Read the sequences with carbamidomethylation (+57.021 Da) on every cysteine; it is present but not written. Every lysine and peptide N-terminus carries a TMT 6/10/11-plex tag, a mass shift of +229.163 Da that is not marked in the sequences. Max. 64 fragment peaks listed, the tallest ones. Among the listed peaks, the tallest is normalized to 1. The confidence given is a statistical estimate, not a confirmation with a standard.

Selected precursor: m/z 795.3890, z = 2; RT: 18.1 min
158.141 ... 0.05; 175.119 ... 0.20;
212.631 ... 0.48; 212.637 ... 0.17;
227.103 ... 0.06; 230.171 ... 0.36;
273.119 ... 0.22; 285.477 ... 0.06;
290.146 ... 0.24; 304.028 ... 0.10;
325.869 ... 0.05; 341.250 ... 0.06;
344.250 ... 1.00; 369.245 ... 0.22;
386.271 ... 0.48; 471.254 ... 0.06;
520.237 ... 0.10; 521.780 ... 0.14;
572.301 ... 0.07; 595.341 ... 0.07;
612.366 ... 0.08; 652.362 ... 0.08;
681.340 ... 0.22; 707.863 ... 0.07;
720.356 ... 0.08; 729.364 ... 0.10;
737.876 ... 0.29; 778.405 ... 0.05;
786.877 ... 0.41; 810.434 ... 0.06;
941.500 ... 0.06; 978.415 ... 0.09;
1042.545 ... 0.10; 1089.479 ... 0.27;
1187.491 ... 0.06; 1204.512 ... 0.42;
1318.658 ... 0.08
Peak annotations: y(2)+ (290.146), y(4)+ (520.237), y(9)+ (978.415), y(11)+ (1204.512), b(1)+ (386.271), b(3)+ (612.366), b(7)+ (941.500), b(7)++ (471.254), y(2)-NH3+ (273.119), y(11)-NH3+ (1187.491), b(3)-NH3+ (595.341), b(4)-NH3+ (652.362), b(6)-NH3+ (810.434), b(11)-NH3++ (720.356), p-NH3++ (786.877), cleaved tag (230.171)
Top candidate: RPEGASNETERD
How sure: 90%
Theoretical neutral mass: 1588.7644 Da; Precursor mass error: -0.6 ppm; Explained intensity: 43%; Cleavages seen: 5 of 11; Protein: Peroxisomal membrane protein PEX14 (Pex14, Q9R0A0); Position in protein: 365-376; Order not shown by the fragments: P2-E3, G4-N7, T9-E10, R11-D12

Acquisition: The sample under study is from Mus musculus. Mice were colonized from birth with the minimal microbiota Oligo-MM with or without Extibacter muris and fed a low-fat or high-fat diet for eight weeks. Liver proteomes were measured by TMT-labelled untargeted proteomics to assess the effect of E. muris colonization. Experimental condition: material: liver. Digestion: trypsin. Data were collected on Q Exactive HF.